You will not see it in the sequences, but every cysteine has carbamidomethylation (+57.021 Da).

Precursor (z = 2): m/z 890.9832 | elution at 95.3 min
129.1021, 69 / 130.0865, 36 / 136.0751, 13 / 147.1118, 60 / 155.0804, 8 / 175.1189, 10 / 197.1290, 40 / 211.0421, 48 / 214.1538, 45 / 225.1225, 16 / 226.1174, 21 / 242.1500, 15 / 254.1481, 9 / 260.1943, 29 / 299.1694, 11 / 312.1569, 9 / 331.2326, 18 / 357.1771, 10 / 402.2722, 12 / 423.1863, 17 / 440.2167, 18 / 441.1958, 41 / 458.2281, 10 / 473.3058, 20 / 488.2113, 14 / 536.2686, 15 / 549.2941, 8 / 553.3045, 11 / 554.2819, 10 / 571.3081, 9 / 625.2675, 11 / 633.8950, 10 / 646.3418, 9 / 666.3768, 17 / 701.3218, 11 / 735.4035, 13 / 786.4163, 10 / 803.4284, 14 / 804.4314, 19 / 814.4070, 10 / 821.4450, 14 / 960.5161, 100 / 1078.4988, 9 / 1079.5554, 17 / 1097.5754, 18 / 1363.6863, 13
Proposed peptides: no reliable match
Precursor neutral mass: 1779.952 Da

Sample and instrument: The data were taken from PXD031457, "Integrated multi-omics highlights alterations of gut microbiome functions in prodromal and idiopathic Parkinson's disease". Experimental condition: organism: human gut metagenome; material: feces. Digested with trypsin. MS instrument: Q Exactive HF.